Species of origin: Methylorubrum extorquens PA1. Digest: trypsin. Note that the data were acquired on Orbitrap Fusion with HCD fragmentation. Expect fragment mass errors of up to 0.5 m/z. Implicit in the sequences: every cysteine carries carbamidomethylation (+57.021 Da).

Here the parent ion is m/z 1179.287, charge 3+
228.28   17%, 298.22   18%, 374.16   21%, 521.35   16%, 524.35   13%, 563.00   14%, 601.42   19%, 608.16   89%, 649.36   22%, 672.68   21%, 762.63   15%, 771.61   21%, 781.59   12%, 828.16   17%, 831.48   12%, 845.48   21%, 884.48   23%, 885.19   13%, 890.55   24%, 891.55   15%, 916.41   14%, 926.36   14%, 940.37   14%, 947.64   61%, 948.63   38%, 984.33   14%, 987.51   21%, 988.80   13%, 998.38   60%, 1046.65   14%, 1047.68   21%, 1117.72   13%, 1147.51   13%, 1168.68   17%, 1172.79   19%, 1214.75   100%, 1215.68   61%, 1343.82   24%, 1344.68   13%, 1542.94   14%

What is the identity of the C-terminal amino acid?
The residue is arginine (R).

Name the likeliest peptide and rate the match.
GGMDIEEIAAKEPEALIQVVVEPAVGLQQFQAR
Reliability: very high, 99%

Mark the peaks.
374.16 (y3+), 521.35 (y4+), 649.36 (y5+), 890.55 (y7+), 947.64 (y8+), 1046.65 (y9+), 1117.72 (y10+), 1214.75 (y11+), 608.16 (y11++), 1343.82 (y12+), 672.68 (y12++), 885.19 (y16++), 845.48 (b8+), 916.41 (b9+), 987.51 (b10+), 828.16 (b16++), 884.48 (b17++), 1047.68 (b20++), 228.28 (y2-H2O+ or b3-H2O+), 771.61 (b15++ or y14++), 998.38 (y18++ or b19++), 891.55 (y7+ iso1), 1215.68 (y11+ iso1), 1344.68 (y12+ iso1)